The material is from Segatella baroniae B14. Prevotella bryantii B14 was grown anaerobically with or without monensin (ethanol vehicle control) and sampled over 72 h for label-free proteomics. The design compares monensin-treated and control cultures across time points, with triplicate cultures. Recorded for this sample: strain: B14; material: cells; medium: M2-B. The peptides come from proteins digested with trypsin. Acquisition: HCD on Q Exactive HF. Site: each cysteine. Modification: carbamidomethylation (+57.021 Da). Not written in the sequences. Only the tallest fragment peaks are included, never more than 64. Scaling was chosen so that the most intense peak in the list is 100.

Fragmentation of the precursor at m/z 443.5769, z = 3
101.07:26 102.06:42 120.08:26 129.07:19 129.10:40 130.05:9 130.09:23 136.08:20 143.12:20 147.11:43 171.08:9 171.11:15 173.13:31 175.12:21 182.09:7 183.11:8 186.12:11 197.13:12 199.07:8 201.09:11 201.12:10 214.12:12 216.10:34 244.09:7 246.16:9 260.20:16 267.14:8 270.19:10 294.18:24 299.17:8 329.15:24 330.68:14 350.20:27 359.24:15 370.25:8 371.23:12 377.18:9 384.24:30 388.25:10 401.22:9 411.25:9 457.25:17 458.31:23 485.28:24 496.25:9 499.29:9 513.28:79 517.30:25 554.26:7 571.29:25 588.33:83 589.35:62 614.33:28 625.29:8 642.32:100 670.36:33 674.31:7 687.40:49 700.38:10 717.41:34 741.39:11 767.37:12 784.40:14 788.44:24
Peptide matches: {"RINEEVAEQLK": 0.99}
PTMs: none | Molecular formula: C56H97N17O20 | Precursor mass error: -0.5 ppm | Matched intensity: 51% | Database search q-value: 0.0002 | Precursor neutral mass: 1327.709 Da | Stretches of unproven order: R1-I2
Identified fragments: 147.11: y1, 260.20: y2, 388.25: y3, 517.30: y4, 588.33: y5, 687.40: y6, 270.19: b2, 384.24: b3, 513.28: b4, 642.32: b5, 741.39: b6, 129.10: y1-H2O, 130.09: y1-NH3, 370.25: y3-H2O, 371.23: y3-NH3, 499.29: y4-H2O, 496.25: b4-NH3, 625.29: b5-NH3, 485.28: a4, 614.33: a5, 329.15: internal-AEQ, 101.07: immonium Q, 102.06: immonium E
Probably co-isolated: VAQMVIAR (2+), giving 171.11: b2, 175.12: y1, 246.16: y2, 299.17: b3, 359.24: y3, 458.31: y4, 589.35: y5, 717.41: y6, 788.44: y7